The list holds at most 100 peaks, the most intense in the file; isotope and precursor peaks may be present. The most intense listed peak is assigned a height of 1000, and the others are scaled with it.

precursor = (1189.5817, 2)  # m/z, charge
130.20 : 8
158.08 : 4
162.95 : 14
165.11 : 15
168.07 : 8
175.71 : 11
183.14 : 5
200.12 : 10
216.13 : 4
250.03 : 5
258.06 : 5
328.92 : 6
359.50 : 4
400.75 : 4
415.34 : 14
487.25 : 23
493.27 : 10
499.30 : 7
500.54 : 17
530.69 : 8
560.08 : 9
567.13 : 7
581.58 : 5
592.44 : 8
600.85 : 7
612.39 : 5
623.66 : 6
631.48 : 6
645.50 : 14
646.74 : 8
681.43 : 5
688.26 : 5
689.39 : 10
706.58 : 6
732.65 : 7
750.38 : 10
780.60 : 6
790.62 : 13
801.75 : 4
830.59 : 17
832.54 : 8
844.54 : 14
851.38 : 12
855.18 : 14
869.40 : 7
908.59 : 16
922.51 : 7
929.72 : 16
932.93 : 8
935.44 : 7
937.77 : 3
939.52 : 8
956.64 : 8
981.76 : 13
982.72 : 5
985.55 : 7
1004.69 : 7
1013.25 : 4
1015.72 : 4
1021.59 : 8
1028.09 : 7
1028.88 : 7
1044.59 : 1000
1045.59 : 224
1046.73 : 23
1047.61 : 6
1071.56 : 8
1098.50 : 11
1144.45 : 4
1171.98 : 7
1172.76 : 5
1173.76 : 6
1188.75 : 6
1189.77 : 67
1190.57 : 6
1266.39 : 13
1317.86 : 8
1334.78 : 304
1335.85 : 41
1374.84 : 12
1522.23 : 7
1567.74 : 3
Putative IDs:
1. WAGPDKDFSGAMARIAAELDTR: weak
Identified fragments: 1044.59 = y9, 1334.78 = b13, 487.25 = y4-NH3, 1045.59 = y9 iso1, 1335.85 = b13 iso1

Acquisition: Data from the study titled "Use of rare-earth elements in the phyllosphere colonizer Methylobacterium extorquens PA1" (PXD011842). organism=Methylorubrum extorquens PA1. Recorded for this sample: strain: PA1; material: bacterial cells. Enzyme: trypsin. Acquisition details: instrument Orbitrap Fusion, fragmentation HCD. Fragment m/z values are accurate only to about 0.5.